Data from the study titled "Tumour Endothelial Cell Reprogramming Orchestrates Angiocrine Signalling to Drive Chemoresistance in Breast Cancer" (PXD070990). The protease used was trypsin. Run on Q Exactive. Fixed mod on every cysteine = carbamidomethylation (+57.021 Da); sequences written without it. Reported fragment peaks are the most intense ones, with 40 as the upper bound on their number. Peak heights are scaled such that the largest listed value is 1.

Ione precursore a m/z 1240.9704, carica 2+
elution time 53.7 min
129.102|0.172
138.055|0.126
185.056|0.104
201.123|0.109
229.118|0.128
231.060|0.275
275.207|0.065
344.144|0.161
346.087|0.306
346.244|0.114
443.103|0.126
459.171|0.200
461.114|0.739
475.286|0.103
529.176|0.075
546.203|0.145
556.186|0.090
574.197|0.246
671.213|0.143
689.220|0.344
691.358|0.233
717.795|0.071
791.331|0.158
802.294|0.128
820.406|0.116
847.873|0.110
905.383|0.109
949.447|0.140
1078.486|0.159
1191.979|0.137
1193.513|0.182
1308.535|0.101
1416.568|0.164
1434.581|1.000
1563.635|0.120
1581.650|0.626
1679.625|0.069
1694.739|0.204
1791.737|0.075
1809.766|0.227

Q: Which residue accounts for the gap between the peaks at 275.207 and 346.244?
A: The distance between the peaks is 71.037, which fits the residue mass of alanine (A), 71.037.

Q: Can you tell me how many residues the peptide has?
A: Length: 21 residues.

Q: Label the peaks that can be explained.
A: 275.207 = y2; 346.244 = y3; 475.286 = y4; 691.358 = y6; 820.406 = y7; 949.447 = y8; 1078.486 = y9; 1193.513 = y10; 1308.535 = y11; 1679.625 = y14; 231.060 = b2; 346.087 = b3; 461.114 = b4; 574.197 = b5; 689.220 = b6; 129.102 = y1-H2O; 1434.581 = y13-H3PO4; 717.795 = y13-H3PO4²⁺; 1581.650 = y14-H3PO4; 791.331 = y14-H3PO4²⁺; 1694.739 = y15-H3PO4; 847.873 = y15-H3PO4²⁺; 1809.766 = y16-H3PO4; 905.383 = y16-H3PO4²⁺; 443.103 = b4-H2O; 556.186 = b5-H2O; 671.213 = b6-H2O; 546.203 = a5; 1191.979 = prec-H3PO4²⁺; 201.123 = DI-CO internal; 229.118 = DI internal; 344.144 = DDI internal; 459.171 = DDDI internal

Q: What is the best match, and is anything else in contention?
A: DDDDIDLFGS(ph)DDEEESEEAKK - confident

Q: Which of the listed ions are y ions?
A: y2, y3, y4, y6, y7, y8, y9, y10, y11 and y14.

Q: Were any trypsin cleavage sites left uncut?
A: Missed cleavages: 1; C-terminal to K20.

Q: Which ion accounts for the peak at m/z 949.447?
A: What appears at m/z 949.447 is y8, namely the last 8 residues (EESEEAKK), charge 1+.